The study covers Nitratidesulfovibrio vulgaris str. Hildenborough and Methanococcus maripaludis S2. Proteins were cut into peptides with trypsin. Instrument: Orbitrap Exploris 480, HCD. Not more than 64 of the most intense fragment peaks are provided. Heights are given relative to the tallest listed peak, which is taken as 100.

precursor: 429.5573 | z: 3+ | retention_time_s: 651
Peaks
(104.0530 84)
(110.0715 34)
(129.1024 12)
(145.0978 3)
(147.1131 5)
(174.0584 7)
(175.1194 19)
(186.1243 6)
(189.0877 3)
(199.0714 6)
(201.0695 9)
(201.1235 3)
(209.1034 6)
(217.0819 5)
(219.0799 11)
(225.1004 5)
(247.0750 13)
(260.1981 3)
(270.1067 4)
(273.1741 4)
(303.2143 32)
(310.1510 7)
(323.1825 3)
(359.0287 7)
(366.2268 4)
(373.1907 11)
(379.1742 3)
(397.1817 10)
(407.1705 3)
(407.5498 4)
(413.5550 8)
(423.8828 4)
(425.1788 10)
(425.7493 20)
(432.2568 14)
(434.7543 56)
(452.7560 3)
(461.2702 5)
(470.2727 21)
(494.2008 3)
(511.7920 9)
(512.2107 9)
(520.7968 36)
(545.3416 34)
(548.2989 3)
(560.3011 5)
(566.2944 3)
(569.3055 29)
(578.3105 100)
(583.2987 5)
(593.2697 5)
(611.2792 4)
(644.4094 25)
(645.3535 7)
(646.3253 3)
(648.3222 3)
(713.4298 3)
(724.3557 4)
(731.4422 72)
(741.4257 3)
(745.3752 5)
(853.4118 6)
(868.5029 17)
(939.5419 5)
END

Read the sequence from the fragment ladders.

Taking the precursor at m/z 429.5573 with its charge of 3+, we get a neutral mass of 1285.650 Da.

y series, read from the C-terminus, starting from water plus a proton (19.018):
y1 175.1194: +156.1016 = R
y2 303.2143: +128.0949 = K
y3 432.2568: +129.0425 = E
y4 545.3416: +113.0848 = L/I
y5 644.4094: +99.0678 = V
y6 731.4422: +87.0328 = S
y7 868.5029: +137.0607 = H
y8 939.5419: +71.0390 = A
Remainder from the last y ion to MH+: 347.12 = a gap that this step does not resolve

Combined: <gap 347.12>AHSVLEKR. These steps give only the mass of each gap. Each L may be isoleucine.

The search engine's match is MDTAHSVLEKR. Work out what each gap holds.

Gap 347.12 -> MDT (347.115)
Its calculated mass is 1285.645 Da, and the precursor gives 1285.650.

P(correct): 99%
Assignments: 175.1194 is y1, 303.2143 is y2, 432.2568 is y3, 545.3416 is y4, 273.1741 is y4++, 644.4094 is y5, 731.4422 is y6, 366.2268 is y6++, 868.5029 is y7, 434.7543 is y7++, 939.5419 is y8, 470.2727 is y8++, 520.7968 is y9++, 578.3105 is y10++, 247.0750 is b2, 713.4298 is y6-H2O, 425.7493 is y7-H2O++, 461.2702 is y8-H2O++, 511.7920 is y9-H2O++, 569.3055 is y10-H2O++, 219.0799 is a2, 423.8828 is precursor-NH3+++, 189.0877 is int(DT-CO), 199.0714 is int(DT-H2O), 209.1034 is int(AH), 217.0819 is int(DT), 225.1004 is int(HS), 310.1510 is int(TAH), 397.1817 is int(TAHS), 425.1788 is int(DTAH), 104.0530 is imm M, 110.0715 is imm H